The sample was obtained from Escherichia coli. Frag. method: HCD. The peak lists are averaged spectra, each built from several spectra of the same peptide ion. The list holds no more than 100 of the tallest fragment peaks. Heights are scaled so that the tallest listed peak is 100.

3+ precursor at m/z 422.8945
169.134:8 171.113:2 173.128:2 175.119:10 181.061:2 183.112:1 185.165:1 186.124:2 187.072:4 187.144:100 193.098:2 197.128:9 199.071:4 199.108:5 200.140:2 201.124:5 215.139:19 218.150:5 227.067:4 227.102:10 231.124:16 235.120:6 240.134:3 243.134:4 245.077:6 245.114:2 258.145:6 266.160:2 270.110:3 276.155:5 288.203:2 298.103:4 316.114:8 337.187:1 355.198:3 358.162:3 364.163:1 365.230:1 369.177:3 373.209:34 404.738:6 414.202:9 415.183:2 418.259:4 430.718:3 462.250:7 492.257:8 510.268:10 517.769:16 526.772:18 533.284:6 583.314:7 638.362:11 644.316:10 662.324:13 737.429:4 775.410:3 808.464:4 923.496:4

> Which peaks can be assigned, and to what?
{"y2": 276.155, "y3": 373.209, "y4": 510.268, "y5": 638.362, "y6": 737.429, "y7": 808.464, "y7²⁺": 404.738, "y8": 923.496, "y8²⁺": 462.250, "y9²⁺": 526.772, "y10²⁺": 583.314, "b2": 215.139, "y2-H2O": 258.145, "y3-H2O": 355.198, "y4-H2O": 492.257, "y9-H2O²⁺": 517.769, "b2-H2O": 197.128, "a2": 187.144, "internal-AV": 171.113, "internal-DA": 187.072, "internal-PE-CO": 199.108, "internal-ED-H2O": 227.067, "internal-PE": 227.102, "internal-HP": 235.120, "internal-LE": 243.134, "internal-ED": 245.077, "internal-KH": 266.160, "internal-EDA-H2O": 298.103, "internal-EDA": 316.114, "internal-LED": 358.162, "internal-HPE": 364.163, "internal-VKH": 365.230, "internal-EDAV": 415.183}

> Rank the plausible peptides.
- TLEDAVKHPEK [0.99]